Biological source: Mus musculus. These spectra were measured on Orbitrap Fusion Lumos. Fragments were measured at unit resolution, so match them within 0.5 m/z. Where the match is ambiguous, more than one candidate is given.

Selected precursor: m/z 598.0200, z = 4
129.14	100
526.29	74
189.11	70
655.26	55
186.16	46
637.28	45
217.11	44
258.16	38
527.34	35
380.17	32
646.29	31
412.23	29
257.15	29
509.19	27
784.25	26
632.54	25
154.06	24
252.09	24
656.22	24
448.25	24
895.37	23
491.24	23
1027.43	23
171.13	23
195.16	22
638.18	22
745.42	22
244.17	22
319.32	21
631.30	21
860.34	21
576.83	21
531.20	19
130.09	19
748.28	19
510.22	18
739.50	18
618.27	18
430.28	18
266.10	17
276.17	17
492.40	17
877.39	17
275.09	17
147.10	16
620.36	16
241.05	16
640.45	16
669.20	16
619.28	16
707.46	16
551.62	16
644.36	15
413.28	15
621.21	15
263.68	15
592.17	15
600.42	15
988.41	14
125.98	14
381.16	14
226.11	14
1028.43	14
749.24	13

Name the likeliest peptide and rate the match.
SEGKEDVDKM(ox)QVDQEEGGHQK (prob. 0.99)

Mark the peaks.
{"y1-H2O": 129.14, "y5": 526.29, "a2": 189.11, "y6": 655.26, "y6-H2O": 637.28, "b2": 217.11, "y2-NH3": 258.16, "y5 iso1": 527.34, "b6": 646.29, "y3": 412.23, "y7": 784.25, "b11++": 632.54, "y6 iso1": 656.22, "y8-NH3": 895.37, "y9": 1027.43, "y6-H2O iso1": 638.18, "b7": 745.42, "b8": 860.34, "b5": 531.20, "b13++": 739.50, "a6": 618.27, "b5++": 266.10, "y2": 275.09, "y1": 147.10, "y5++": 263.68, "b9": 988.41, "y9 iso1": 1028.43}

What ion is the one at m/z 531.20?
m/z 531.20 is b5: the first 5 residues (SEGKE), charge 1+.

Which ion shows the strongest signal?
The ion at m/z 129.14 is y1-H2O, corresponding to the last residue (K), charge 1+ after loss of water.

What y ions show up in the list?
y1, y2, y3, y5, y6, y7 and y9.

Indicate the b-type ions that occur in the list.
b2, b5, b6, b7, b8, b9, b11 and b13.